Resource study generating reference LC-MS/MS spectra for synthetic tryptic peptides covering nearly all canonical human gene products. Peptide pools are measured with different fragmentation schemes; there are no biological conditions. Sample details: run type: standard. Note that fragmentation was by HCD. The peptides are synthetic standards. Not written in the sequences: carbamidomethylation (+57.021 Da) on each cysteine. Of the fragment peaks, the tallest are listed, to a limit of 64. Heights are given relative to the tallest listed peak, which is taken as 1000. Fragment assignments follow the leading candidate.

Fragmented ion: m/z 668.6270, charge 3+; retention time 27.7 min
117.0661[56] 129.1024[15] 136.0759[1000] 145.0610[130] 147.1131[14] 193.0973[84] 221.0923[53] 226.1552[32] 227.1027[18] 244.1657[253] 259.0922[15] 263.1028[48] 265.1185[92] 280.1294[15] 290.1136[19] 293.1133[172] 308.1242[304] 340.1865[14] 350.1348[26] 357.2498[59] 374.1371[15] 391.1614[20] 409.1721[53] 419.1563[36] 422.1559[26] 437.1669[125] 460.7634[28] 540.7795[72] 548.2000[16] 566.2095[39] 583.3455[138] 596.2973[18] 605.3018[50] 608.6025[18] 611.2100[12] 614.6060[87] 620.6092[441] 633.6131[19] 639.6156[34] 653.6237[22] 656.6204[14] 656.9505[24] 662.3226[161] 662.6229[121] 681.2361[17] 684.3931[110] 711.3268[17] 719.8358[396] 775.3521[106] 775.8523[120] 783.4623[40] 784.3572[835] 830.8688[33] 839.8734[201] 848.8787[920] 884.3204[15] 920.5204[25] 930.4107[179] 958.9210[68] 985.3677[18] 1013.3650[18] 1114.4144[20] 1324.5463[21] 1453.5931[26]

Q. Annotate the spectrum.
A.
147.11	y1 +K
244.17	y2 +P
357.25	y3 +L
583.35	y5 +PE
684.39	y6 +T
783.46	y7 +V
920.52	y8 +H
460.76	y8(2+)
540.78	y9(2+) +C
605.30	y10(2+) +E
662.32	y11(2+) +N
719.84	y12(2+) +D
784.36	y13(2+) +E
848.88	y14(2+) +E
930.41	y15(2+) +Y
620.61	y15(3+)
958.92	y16(2+) +G
639.62	y16(3+)
145.06	b2 +SG
308.12	b3 +Y
437.17	b4 +E
566.21	b5 +E
681.24	b6 +D
611.21	b10(2+)
129.10	y1-H2O
226.16	y2-H2O
596.30	y10-H2O(2+)
711.33	y12-NH3(2+)
775.35	y13-H2O(2+)
839.87	y14-H2O(2+)
290.11	b3-H2O
419.16	b4-H2O
548.20	b5-H2O
117.07	a2
280.13	a3
409.17	a4
662.62	precursor-H2O(3+)
193.10	int GY-CO
221.09	int GY
227.10	int PE
259.09	int EE
265.12	int YE-CO
293.11	int YE
340.19	int PEL
350.13	int GYE
422.16	int YEE
136.08	Y immonium
775.85	y13-H2O(2+) iso1

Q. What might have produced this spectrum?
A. SGYEEDNECHVTPELPK [99%]